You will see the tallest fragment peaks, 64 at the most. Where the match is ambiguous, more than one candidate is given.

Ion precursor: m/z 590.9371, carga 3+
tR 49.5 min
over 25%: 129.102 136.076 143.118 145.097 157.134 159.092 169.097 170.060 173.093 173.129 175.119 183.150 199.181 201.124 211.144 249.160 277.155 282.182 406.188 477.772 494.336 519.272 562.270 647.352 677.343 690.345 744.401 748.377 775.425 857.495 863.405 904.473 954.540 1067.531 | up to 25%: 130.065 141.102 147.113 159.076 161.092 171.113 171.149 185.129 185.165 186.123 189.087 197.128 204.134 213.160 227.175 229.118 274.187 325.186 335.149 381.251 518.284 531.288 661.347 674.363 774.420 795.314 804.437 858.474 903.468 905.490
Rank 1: STTGADFDLDASAIAC[Carbamidomethyl]R
Assignment confidence: near certain
Modified residues: carbamidomethylation on C16; Elemental formula: C72H115N21O29S; Theoretical neutral mass: 1769.7890 Da; Bonds covered: 9 of 16; Protein: Tellurium resistance protein terE (terE, Q0RDE6); Position in protein: 33-49; Organism: Frankia alni; Precursor neutral mass: 1769.789 Da; Order not shown by the fragments: S1-T2, T3-D8, S12-A13
What each peak is:
- y1 +R, 175.119
- y2 +C[Carbamidomethyl], 335.149
- y3 +A, 406.188
- y4 +I, 519.272
- y6 +SA, 677.343
- y7 +A, 748.377
- y8 +D, 863.405
- b2 +ST, 189.087
- b8, 795.314
- a2, 161.092
Likely interfering peptide: IIPLGGVGEIGR, charge 2, m/z 590.86; its peaks: b2 227.175, b5 494.336, y5 531.288, y8 744.401, y10 954.540

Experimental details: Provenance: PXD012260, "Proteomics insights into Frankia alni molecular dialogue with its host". Organism(s): Frankia alni ACN14a. Recorded for this sample: strain: ACN14a. Proteins were subjected to digestion with trypsin. Spectra from Q Exactive.